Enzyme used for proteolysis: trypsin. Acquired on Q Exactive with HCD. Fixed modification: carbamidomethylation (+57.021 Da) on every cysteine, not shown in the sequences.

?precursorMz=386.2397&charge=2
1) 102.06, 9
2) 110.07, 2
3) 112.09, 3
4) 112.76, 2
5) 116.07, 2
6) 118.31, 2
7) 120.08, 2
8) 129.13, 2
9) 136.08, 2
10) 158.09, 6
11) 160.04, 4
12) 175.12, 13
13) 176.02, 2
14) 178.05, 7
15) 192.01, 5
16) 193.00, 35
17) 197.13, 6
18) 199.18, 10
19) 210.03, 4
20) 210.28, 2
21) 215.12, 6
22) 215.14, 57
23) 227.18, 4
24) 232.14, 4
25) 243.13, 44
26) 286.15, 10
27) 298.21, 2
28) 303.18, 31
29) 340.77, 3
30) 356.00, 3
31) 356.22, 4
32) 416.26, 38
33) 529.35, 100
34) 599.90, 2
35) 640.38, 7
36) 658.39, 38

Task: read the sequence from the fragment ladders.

A neutral mass of 770.465 Da follows from the precursor at m/z 386.2397 with charge 2+.

y fragments, read from the C-terminus, starting with one water and one proton (19.018):
y1 175.12: +156.10 = R
y2 232.14: +57.02 = G
y3 303.18: +71.04 = A
y4 416.26: +113.08 = L/I
y5 529.35: +113.09 = L/I
y6 658.39: +129.04 = E
Gap between the last y ion and the whole peptide (MH+): 113.08 = L/I

b series (read from the N-terminus; start 1.007, a proton):
b2 243.13: +242.12 = maybe E + L/I, or K + N; order not shown
b3 356.22: +113.09 = L/I

LELLAGR, calculated mass 770.465 Da, is the peptide that was matched. The steps do not tell L from I, so the letters chosen there are not shown by the ladders.

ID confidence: 0.99
Peaks accounted for:
  102.06 imm E
  112.09 imm R-NH3
  158.09 y1-NH3
  175.12 y1
  199.18 internal LL-CO
  215.12 y2-NH3
  215.14 a2
  227.18 internal LL
  232.14 y2
  243.13 b2
  286.15 y3-NH3
  298.21 internal LLA
  303.18 y3
  356.22 b3
  416.26 y4
  529.35 y5
  640.38 y6-H2O
  658.39 y6